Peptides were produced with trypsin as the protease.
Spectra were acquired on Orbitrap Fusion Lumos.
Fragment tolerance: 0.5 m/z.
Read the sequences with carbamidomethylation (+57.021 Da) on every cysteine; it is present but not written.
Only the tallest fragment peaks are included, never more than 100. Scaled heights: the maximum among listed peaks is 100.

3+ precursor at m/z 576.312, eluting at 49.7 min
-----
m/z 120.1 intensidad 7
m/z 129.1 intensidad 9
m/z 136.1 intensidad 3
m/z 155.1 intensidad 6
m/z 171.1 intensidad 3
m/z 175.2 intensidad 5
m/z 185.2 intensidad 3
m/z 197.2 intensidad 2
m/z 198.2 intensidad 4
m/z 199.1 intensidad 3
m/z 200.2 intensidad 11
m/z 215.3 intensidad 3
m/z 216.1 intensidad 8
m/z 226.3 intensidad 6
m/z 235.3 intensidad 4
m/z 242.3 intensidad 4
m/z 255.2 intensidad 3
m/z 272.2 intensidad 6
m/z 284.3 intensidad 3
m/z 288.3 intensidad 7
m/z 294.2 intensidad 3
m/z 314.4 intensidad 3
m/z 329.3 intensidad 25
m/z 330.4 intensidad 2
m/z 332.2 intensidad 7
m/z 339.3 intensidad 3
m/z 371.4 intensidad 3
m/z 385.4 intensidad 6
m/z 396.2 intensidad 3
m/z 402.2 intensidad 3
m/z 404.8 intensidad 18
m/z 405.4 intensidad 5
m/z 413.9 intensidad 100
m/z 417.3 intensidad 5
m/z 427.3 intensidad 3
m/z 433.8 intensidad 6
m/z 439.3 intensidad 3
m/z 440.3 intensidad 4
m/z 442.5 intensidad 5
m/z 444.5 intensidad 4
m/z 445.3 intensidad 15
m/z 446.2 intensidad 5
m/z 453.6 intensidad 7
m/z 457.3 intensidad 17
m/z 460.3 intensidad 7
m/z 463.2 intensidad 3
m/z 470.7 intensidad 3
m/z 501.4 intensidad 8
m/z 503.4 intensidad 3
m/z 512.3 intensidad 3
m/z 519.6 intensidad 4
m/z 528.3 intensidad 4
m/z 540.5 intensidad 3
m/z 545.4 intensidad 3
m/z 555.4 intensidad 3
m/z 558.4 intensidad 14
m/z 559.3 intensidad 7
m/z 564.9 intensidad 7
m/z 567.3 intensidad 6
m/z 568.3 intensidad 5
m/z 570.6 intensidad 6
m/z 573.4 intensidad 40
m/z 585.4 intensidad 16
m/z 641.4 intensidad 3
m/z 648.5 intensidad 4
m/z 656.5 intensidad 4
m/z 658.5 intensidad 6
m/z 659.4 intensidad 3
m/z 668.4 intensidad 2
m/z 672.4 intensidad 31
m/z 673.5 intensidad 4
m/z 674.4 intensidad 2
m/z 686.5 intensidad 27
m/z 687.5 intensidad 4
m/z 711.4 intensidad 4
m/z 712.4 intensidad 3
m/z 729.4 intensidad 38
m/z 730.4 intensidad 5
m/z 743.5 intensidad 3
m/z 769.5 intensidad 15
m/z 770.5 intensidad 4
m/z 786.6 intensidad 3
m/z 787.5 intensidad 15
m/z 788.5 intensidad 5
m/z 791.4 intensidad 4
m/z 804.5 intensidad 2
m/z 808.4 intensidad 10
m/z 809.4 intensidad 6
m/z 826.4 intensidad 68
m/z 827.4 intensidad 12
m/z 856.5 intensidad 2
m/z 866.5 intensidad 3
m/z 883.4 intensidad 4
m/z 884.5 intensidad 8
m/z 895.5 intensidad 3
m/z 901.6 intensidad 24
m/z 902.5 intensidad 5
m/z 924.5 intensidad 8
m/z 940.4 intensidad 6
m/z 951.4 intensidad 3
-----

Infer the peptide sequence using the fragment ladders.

Precursor m/z 576.312 at 3+ works out to 1725.914 Da neutral mass.

Stepping through the y ions from the C-terminus, beginning from water plus a proton (19.018):
y1 175.2: +156.2 = R
y2 272.2: +97.0 = P
y3 329.3: +57.1 = G
y4 457.3: +128.0 = K/Q
y5 585.4: +128.1 = K/Q
y6 672.4: +87.0 = S
y7 729.4: +57.0 = G
y8 826.4: +97.0 = P
y9 940.4: +114.0 = N
End of the y ladder to MH+: 786.5 = a stretch of undetermined residues

b series from the N-terminal end, starting value H+ (1.007):
b ion 460.3: +459.3 = a stretch of undetermined residues
b ion 573.4: +113.1 = L/I
b ion 686.5: +113.1 = L/I
b ion 787.5: +101.0 = T
b ion 901.6: +114.1 = N

Reading, N- to C-terminus: {459.3}LLTNPGS(K/Q)(K/Q)GPR (unresolved stretches are given as masses). L = Leu or Ile.

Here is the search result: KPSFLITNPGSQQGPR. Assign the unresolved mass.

The gap of 459.3 is KPSF, calculated 459.248.
The whole peptide comes to 1725.916 Da, against 1725.914 measured.

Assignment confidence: secure
Peak assignments: imm F at 120.1, y1 at 175.2, a2 at 198.2, y2 at 272.2, y3 at 329.3, y8-H2O++ at 404.8, y8++ at 413.9, y4 at 457.3, b4 at 460.3, b5-H2O at 555.4, b5 at 573.4, y5 at 585.4, y6 at 672.4, y6 13C at 673.5, b6 at 686.5, b6 13C at 687.5, y7-H2O at 711.4, y7 at 729.4, y7 13C at 730.4, b7-H2O at 769.5, b7 at 787.5, b7 13C at 788.5, y8 at 826.4, y8 13C at 827.4, b8 at 901.6, b8 13C at 902.5, y9 at 940.4